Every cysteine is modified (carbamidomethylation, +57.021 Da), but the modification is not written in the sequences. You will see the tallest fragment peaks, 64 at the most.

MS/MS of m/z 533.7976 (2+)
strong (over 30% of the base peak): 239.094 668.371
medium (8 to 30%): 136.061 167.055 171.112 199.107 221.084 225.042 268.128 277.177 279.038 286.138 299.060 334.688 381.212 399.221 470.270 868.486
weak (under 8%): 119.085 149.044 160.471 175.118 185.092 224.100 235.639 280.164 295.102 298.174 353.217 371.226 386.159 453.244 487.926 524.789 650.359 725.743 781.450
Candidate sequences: {"TPSLPTPPTR": "almost certain, 99%"}
Modified residues: none; Mass error: -1.1 ppm; Explained intensity: 62%; Backbone bonds with an ion: 5 of 9; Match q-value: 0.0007; Species: Homo sapiens; Observed mass: 1065.581 Da
Fragment ions:
171.112  a2
175.118  y1
185.092  int(PS)
199.107  b2
268.128  b3-H2O
280.164  int(PSL-H2O)
286.138  b3
298.174  int(PSL)
334.688  y6^2
371.226  a4
381.212  b4-H2O
399.221  b4
453.244  y4-NH3
470.270  y4
524.789  parent-H2O^2
650.359  y6-H2O
668.371  y6
781.450  y7
868.486  y8

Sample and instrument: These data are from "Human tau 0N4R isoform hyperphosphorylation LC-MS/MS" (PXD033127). Sample species: Homo sapiens. Conditions of this sample: material: recombinant tau 0N4R protein; genotype: wild type tau; treatment: PKA then GSK-3beta phosphorylation. Digest: trypsin. Instrument of acquisition: Q Exactive.